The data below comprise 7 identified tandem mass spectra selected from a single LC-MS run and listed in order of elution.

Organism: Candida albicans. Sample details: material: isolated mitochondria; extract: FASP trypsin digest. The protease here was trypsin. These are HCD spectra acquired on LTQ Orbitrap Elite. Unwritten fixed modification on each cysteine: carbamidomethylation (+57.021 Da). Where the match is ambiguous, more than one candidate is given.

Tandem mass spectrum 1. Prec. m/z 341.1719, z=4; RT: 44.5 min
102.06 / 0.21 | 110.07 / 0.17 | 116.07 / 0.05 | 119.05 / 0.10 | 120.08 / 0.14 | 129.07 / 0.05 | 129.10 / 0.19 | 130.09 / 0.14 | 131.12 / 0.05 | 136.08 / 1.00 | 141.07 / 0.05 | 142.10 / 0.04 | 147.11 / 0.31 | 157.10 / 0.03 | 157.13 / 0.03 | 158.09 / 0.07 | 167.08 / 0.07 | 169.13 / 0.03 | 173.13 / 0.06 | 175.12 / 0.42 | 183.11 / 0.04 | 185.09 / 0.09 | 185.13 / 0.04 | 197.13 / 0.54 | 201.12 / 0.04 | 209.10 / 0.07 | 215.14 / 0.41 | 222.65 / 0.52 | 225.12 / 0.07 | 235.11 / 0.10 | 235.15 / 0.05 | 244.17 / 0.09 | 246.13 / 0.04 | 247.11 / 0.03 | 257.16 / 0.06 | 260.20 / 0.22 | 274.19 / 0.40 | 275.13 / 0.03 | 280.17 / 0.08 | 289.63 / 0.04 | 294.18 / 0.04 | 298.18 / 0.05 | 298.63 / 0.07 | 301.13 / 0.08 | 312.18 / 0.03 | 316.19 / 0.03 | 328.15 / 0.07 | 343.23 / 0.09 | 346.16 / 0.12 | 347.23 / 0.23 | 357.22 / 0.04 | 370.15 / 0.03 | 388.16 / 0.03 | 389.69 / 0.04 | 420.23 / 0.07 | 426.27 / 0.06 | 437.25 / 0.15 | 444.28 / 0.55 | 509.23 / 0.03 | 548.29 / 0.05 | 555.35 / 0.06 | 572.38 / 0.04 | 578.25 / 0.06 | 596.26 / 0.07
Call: AHHYSLSEYVR
Confidence in the match: secure, 99%
Identified fragments: [(175.12, "y1"), (274.19, "y2"), (437.25, "y3"), (209.10, "b2"), (346.16, "b3"), (509.23, "b4"), (596.26, "b5"), (298.63, "b5^2"), (158.09, "y1-NH3"), (257.16, "y2-NH3"), (420.23, "y3-NH3"), (548.29, "y4-H2O"), (328.15, "b3-H2O"), (578.25, "b5-H2O"), (289.63, "b5-H2O^2"), (389.69, "b7-H2O^2"), (370.15, "int HYS-H2O"), (388.16, "int HYS"), (102.06, "imm(E)"), (110.07, "imm(H)"), (136.08, "imm(Y)")]

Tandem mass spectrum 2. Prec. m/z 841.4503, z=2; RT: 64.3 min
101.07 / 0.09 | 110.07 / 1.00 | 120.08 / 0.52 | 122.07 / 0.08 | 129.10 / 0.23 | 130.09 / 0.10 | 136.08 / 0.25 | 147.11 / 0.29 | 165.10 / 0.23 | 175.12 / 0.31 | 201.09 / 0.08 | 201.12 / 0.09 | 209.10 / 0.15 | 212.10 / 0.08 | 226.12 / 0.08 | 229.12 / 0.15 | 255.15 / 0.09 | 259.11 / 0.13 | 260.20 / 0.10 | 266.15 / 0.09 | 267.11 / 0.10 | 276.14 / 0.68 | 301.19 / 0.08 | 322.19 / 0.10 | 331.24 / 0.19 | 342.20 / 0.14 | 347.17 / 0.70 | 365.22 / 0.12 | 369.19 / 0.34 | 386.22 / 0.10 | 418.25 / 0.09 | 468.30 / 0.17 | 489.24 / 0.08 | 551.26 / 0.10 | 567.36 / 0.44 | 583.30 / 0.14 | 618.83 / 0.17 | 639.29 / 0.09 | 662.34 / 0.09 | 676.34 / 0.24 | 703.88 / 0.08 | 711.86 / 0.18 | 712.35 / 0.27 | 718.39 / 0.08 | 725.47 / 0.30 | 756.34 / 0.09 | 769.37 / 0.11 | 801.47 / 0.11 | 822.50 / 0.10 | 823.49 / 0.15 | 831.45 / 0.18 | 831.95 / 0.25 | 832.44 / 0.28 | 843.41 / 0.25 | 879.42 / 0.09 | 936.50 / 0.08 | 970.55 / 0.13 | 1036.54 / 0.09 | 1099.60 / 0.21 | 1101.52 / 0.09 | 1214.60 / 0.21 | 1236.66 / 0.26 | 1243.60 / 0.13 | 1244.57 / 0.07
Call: FQAVHEFQNLHAIK
Confidence in the match: secure, 99%
Identified fragments: [(147.11, "y1"), (260.20, "y2"), (331.24, "y3"), (468.30, "y4"), (823.49, "y7"), (970.55, "y8"), (1099.60, "y9"), (1236.66, "y10"), (618.83, "y10^2"), (276.14, "b2"), (347.17, "b3"), (583.30, "b5"), (712.35, "b6"), (1101.52, "b9"), (551.26, "b9^2"), (1214.60, "b10"), (676.34, "b11^2"), (711.86, "b12^2"), (129.10, "y1-H2O"), (130.09, "y1-NH3"), (259.11, "b2-NH3"), (832.44, "parent-H2O^2"), (209.10, "int HA"), (267.11, "int HE"), (322.19, "int LHA"), (101.07, "imm(Q)"), (110.07, "imm(H)"), (120.08, "imm(F)")]

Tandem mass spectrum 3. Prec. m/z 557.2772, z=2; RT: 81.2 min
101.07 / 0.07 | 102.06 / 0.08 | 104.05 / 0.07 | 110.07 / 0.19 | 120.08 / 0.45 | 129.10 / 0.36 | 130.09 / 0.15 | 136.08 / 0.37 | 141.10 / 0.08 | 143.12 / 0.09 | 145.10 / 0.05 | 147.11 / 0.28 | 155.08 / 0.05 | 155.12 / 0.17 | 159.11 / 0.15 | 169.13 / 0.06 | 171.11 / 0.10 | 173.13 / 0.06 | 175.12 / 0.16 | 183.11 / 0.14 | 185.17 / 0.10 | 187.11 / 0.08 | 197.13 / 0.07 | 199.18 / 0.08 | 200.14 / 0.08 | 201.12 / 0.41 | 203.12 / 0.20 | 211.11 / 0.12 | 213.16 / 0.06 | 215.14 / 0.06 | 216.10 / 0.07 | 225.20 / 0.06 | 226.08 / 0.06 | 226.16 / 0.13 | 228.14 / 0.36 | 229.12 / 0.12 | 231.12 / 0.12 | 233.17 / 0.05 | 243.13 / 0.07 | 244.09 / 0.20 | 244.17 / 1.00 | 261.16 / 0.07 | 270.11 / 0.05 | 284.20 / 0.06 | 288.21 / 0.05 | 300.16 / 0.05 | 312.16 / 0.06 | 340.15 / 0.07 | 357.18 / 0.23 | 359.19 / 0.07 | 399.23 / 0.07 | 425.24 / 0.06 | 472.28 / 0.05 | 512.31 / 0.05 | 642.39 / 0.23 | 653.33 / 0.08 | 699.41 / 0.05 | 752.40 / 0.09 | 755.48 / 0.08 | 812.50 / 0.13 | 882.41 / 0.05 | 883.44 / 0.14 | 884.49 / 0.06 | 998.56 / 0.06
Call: VMMVLDSYR
Confidence in the match: probable, 90%
Identified fragments: [(175.12, "y1"), (653.33, "y5"), (752.40, "y6"), (883.44, "y7"), (231.12, "b2"), (203.12, "a2"), (104.05, "imm(M)"), (136.08, "imm(Y)")]

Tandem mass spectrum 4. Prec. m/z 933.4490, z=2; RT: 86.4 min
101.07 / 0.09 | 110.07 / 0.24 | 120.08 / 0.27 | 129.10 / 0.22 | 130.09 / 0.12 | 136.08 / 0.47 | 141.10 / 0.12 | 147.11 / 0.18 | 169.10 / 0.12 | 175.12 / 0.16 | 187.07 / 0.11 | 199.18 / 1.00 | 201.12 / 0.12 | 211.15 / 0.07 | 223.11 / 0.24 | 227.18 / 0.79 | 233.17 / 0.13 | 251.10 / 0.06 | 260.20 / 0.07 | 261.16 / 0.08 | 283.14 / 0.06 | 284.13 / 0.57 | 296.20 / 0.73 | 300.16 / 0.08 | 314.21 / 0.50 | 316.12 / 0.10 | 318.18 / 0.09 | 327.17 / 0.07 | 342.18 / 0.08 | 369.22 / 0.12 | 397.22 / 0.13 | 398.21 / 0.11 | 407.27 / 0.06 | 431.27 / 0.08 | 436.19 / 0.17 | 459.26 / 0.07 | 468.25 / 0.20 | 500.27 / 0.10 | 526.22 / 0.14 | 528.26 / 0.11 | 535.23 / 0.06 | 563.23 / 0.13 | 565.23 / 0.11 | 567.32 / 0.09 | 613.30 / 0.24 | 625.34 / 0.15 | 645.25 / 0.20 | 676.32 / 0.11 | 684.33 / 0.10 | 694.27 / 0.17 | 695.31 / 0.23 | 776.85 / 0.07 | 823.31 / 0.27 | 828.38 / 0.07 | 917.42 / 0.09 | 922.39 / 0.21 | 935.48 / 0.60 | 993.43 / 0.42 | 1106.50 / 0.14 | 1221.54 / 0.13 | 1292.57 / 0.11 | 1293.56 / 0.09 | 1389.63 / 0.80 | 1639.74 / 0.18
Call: IISYPADIAVEEECEK
Confidence in the match: secure, 99%
Identified fragments: [(147.11, "y1"), (436.19, "y3"), (565.23, "y4"), (694.27, "y5"), (823.31, "y6"), (922.39, "y7"), (993.43, "y8"), (1106.50, "y9"), (1221.54, "y10"), (1292.57, "y11"), (1389.63, "y12"), (695.31, "y12^2"), (776.85, "y13^2"), (1639.74, "y14"), (227.18, "b2"), (314.21, "b3"), (129.10, "y1-H2O"), (130.09, "y1-NH3"), (296.20, "b3-H2O"), (459.26, "b4-H2O"), (199.18, "a2"), (141.10, "int PA-CO"), (169.10, "int PA"), (187.07, "int AD"), (201.12, "int IS"), (223.11, "int SY-CO"), (251.10, "int SY"), (284.13, "int PAD"), (300.16, "int ADI"), (468.25, "int PADIA"), (567.32, "int PADIAV"), (136.08, "imm(Y)")]

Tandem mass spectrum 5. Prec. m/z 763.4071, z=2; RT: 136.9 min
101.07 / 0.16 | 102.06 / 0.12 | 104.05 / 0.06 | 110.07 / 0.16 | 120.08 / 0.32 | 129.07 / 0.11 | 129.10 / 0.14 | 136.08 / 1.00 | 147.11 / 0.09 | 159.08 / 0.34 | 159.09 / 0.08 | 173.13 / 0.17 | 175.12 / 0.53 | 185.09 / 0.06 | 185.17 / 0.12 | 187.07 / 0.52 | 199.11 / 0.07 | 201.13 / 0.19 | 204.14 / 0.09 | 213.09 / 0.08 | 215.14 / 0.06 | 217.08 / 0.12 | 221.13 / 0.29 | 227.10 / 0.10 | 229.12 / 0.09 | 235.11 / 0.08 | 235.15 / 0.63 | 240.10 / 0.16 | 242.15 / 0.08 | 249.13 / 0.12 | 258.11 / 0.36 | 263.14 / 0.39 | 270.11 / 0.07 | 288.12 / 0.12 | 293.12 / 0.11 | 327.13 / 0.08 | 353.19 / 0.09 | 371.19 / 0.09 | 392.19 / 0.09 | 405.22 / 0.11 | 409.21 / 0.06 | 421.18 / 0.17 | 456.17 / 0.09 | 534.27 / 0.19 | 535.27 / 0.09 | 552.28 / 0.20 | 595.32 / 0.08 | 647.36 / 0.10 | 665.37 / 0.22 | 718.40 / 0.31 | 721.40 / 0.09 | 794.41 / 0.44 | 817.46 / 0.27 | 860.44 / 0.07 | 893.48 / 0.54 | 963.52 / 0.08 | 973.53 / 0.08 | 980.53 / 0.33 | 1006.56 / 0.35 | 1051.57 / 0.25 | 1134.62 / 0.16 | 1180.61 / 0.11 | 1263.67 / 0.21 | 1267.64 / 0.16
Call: VYEQLVEIFTER
Confidence in the match: probable, 90%
Identified fragments: [(175.12, "y1"), (405.22, "y3"), (552.28, "y4"), (665.37, "y5"), (794.41, "y6"), (893.48, "y7"), (1006.56, "y8"), (1134.62, "y9"), (1263.67, "y10"), (263.14, "b2"), (392.19, "b3"), (534.27, "y4-H2O"), (235.15, "a2"), (201.13, "int VE-CO"), (221.13, "int FT-CO"), (229.12, "int VE"), (242.15, "int QL"), (249.13, "int FT"), (293.12, "int YE"), (353.19, "int EQL-H2O"), (371.19, "int EQL"), (101.07, "imm(Q)"), (102.06, "imm(E)"), (120.08, "imm(F)"), (136.08, "imm(Y)")]
Probable second peptide in the scan: DAASEAYVAILMDR, 2+, precursor 762.87. Ions: b2 187.07, b3 258.11, y5 647.36, y6 718.40, y7 817.46, y8 980.53, y9 1051.57, y10 1180.61, y11 1267.64

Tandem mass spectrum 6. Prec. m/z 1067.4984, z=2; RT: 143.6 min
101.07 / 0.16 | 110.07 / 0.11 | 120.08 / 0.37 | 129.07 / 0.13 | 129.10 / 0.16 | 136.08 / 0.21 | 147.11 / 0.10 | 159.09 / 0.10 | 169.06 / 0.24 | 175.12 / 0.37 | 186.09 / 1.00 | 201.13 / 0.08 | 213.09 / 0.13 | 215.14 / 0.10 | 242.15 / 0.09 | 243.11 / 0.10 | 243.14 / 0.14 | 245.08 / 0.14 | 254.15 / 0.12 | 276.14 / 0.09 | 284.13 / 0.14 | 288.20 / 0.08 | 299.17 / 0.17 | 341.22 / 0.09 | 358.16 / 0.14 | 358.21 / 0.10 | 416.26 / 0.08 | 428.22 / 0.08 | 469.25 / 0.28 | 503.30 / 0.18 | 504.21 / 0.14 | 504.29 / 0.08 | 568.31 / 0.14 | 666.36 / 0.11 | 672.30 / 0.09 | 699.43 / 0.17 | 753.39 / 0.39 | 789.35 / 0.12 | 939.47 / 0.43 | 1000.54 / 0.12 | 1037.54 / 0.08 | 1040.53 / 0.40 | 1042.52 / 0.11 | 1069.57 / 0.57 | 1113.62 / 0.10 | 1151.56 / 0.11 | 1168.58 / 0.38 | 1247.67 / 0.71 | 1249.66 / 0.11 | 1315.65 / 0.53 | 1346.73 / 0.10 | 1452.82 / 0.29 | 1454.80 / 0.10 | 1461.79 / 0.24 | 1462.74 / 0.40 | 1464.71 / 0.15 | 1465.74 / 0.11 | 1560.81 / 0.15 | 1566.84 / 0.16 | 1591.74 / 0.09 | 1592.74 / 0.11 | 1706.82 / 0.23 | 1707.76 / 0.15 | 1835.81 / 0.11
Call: GQIEDEFFQTWSYSQLR
Confidence in the match: secure, 99%
Identified fragments: [(175.12, "y1"), (288.20, "y2"), (416.26, "y3"), (503.30, "y4"), (666.36, "y5"), (753.39, "y6"), (939.47, "y7"), (1040.53, "y8"), (1168.58, "y9"), (1315.65, "y10"), (1462.74, "y11"), (1591.74, "y12"), (1706.82, "y13"), (1835.81, "y14"), (186.09, "b2"), (299.17, "b3"), (428.22, "b4"), (672.30, "b6"), (1151.56, "y9-NH3"), (169.06, "b2-NH3"), (215.14, "int IE-CO"), (242.15, "int QI"), (243.14, "int IE"), (245.08, "int ED"), (276.14, "int FQ"), (358.16, "int IED"), (101.07, "imm(Q)"), (120.08, "imm(F)"), (136.08, "imm(Y)"), (159.09, "imm(W)"), (1592.74, "y12 13C")]

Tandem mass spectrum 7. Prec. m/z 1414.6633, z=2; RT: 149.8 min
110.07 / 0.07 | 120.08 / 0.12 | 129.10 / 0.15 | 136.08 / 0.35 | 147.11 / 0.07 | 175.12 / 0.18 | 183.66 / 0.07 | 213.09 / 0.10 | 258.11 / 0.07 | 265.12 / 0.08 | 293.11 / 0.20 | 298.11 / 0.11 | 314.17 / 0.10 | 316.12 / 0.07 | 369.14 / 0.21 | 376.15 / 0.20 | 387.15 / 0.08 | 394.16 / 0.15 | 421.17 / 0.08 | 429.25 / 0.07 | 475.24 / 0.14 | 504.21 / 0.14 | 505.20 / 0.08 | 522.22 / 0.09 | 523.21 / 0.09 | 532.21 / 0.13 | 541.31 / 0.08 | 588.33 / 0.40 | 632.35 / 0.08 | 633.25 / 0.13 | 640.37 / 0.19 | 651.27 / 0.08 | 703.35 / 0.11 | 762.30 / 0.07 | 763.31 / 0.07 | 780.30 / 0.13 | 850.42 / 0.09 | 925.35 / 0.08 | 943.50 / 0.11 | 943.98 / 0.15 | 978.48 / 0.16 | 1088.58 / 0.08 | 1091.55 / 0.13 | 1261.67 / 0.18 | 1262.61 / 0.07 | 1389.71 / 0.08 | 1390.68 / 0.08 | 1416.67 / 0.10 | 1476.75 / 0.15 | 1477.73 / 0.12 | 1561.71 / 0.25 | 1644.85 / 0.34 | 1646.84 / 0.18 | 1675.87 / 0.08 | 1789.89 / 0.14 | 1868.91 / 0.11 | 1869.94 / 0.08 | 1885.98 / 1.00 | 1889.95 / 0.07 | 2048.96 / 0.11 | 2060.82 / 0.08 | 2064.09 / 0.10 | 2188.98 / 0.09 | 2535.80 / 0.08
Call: EEGAYETYPGSPASQGLLQFDLWNR
Confidence in the match: secure, 98%
Identified fragments: [(175.12, "y1"), (475.24, "y3"), (588.33, "y4"), (703.35, "y5"), (850.42, "y6"), (978.48, "y7"), (1091.55, "y8"), (1261.67, "y10"), (1389.71, "y11"), (1476.75, "y12"), (1644.85, "y14"), (1885.98, "y17"), (316.12, "b3"), (387.15, "b4"), (780.30, "b7"), (1868.91, "y17-NH3"), (298.11, "b3-H2O"), (369.14, "b4-H2O"), (532.21, "b5-H2O"), (762.30, "b7-H2O"), (925.35, "b8-H2O"), (265.12, "int TY"), (293.11, "int YE"), (376.15, "int YET-H2O"), (394.16, "int YET"), (421.17, "int EGAY"), (120.08, "imm(F)"), (136.08, "imm(Y)")]